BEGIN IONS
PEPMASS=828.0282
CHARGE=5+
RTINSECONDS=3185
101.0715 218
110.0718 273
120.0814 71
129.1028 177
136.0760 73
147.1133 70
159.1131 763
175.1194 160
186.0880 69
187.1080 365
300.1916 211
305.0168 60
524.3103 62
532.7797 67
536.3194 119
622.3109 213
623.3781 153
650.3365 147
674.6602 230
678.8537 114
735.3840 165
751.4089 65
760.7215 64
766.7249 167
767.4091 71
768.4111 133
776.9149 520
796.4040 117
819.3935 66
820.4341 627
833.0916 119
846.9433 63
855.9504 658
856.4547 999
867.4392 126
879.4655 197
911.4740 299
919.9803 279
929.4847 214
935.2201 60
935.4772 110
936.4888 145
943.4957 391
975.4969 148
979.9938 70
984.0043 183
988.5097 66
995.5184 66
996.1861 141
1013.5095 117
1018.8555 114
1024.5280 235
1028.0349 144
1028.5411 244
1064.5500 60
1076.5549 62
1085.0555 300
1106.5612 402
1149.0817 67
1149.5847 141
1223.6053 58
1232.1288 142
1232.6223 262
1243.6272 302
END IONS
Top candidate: SVLVHAGSQGQSSALLHPSPTNQQASPVIHYSPTNQQLR as its M+1 isotope
How sure: fairly confident
Alternative assignments: none
PTMs: none
Elemental formula: C178H284N56O58
Backbone bonds with an ion: 22 of 38
Precursor neutral mass: 4135.105 Da (M+1 peak)
Residues the ladder does not order: S1-V2, V4-H5, A6-S8, S13-L16, P18-T21, P27-V28, P33-L38
Peak identities:
| m/z | ion |
|---|---|
| 175.1194 | y1 |
| 856.4547 | y7 |
| 943.4957 | y8 |
| 1106.5612 | y9 |
| 1243.6272 | y10 |
| 622.3109 | y10++ |
| 678.8537 | y11++ |
| 776.9149 | y13++ |
| 820.4341 | y14++ |
| 855.9504 | y15++ |
| 919.9803 | y16++ |
| 984.0043 | y17++ |
| 1232.1288 | y22++ |
| 867.4392 | y23+++ |
| 995.5184 | y27+++ |
| 1024.5280 | y28+++ |
| 187.1080 | b2 |
| 300.1916 | b3 |
| 536.3194 | b5 |
| 751.4089 | b8 |
| 879.4655 | b9 |
| 936.4888 | b10 |
| 1064.5500 | b11 |
| 532.7797 | b11++ |
| 768.4111 | b16++ |
| 1028.0349 | b21++ |
| 1085.0555 | b22++ |
| 1149.0817 | b23++ |
| 846.9433 | y15-H2O++ |
| 911.4740 | y16-NH3++ |
| 975.4969 | y17-NH3++ |
| 1223.6053 | y22-NH3++ |
| 1076.5549 | b22-NH3++ |
| 159.1131 | a2 |
| 186.0880 | QG internal |
| 101.0715 | immonium Q |
| 110.0718 | immonium H |
| 136.0760 | immonium Y |
| 1028.5411 | b21++ isotope |
| 1149.5847 | b23++ isotope |
| 1232.6223 | y22++ isotope |

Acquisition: The sample analysed here came from Homo sapiens. The protease used was trypsin. Fragmentation technique: HCD.